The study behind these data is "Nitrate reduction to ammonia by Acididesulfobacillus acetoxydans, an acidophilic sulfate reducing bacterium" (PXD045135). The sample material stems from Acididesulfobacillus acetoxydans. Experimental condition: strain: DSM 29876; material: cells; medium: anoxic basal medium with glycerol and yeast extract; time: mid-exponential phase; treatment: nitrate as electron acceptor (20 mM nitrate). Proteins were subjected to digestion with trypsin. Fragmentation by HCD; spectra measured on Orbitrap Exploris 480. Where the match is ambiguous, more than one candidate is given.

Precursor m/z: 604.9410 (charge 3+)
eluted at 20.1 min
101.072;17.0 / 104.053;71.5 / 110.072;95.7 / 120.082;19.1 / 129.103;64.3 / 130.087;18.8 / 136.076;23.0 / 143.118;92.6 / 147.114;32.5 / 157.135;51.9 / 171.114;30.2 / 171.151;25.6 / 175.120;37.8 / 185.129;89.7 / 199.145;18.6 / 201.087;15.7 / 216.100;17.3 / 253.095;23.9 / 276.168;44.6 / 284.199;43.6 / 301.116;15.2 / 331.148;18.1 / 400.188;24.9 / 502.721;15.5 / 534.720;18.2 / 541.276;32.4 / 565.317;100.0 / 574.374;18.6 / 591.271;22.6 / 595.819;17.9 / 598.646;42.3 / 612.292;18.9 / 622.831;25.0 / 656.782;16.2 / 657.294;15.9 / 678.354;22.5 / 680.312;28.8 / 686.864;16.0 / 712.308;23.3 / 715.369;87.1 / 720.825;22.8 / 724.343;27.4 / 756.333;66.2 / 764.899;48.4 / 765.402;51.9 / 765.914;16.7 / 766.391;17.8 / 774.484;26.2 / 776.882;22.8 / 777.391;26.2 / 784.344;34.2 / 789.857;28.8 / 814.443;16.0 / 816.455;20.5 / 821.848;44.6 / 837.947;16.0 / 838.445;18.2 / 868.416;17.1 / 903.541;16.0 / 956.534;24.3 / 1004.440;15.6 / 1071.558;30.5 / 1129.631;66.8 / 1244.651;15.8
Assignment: GLMAQMLHM[+15.9949]GDEGHNR (98%)
Modified residues: oxidation on M9; Chemical formula: C72H117N25O24S3; Theoretical neutral mass: 1811.7865 Da; Precursor mass error: +8.1 ppm; Cleavages seen: 9 of 15; Protein: Succinyl-CoA synthetase, alpha subunit (DEACI_1600, A0A8S0XWC9); Position in protein: 228-243; Protein's organism: Acididesulfobacillus acetoxydans; Measured neutral mass: 1811.801 Da; Stretches of unproven order: G1-L2, H8-M9, G10-D11, E12-N15
Assignments: 101.07 Q immonium, 104.05 M immonium, 110.07 H immonium, 143.12 a2, 171.11 b2, 175.12 y1, 331.15 internal-MAQ, 502.72 y9-CH4SO²⁺, 534.72 y9²⁺, 591.27 y10²⁺, 612.29 y5, 656.78 y11²⁺, 712.31 y12-NH3²⁺, 720.83 y12²⁺, 756.33 y13²⁺, 784.34 y7, 789.86 y14-CH4SO²⁺, 821.85 y14²⁺, 1004.44 y9-CH4SO